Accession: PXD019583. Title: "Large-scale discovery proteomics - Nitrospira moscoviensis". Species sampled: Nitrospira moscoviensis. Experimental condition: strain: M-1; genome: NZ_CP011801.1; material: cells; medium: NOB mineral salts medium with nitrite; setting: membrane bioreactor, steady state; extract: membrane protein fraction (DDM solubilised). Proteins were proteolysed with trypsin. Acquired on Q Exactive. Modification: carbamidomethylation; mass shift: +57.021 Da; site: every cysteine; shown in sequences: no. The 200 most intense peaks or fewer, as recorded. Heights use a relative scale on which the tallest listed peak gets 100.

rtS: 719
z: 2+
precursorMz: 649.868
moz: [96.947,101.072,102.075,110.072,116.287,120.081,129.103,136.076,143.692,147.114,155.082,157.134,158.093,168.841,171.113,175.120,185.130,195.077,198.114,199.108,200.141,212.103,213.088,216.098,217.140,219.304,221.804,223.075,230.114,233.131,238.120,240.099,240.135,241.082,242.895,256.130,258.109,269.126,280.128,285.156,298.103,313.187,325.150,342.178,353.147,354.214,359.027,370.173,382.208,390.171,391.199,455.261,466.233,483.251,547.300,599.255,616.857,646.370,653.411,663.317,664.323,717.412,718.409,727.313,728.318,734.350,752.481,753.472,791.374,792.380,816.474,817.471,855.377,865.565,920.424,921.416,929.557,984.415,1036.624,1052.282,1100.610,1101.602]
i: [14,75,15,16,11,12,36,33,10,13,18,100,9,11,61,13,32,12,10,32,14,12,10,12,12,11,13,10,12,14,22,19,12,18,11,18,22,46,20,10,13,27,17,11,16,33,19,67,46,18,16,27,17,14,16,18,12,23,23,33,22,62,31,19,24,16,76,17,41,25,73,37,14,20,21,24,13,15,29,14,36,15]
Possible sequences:
1. TPGNIVAVRPM(+15.99)K (very high, 99%)
Chemical formula: C56H99N17O16S | Theoretical neutral mass: 1297.7176 Da | Matched intensity: 45% | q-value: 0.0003 | From protein: Cell shape-determining protein MreB (mreB, A0A0K2G8L5) | Location: 64-75 | Organism: Nitrospira moscoviensis | Observed mass: 1297.721 Da
Labelled peaks:
y1 147.11
y3 391.20
y4 547.30
y5 646.37
y6 717.41
y7 816.47
y8 929.56
y10 1100.61
b2 199.11
b3 256.13
b4 370.17
b5 483.25
y1-H2O 129.10
y6-CH4SO 653.41
y7-CH4SO 752.48
y8-CH4SO 865.57
y10-CH4SO 1036.62
b3-H2O 238.12
b4-NH3 353.15
b5-NH3 466.23
a2 171.11
a4 342.18
a5 455.26
int(PGN) 269.13
int(GNI) 285.16
int(PGNI) 382.21
y6 isotope 718.41
y7 isotope 817.47
Probably mixed in: AIQEGAGAYM(+15.99)NR, 2+, precursor 648.81. Ions: y1 175.12, b2 185.13, b3 313.19, y4 599.26, y6 727.31, y8 855.38, y9 984.42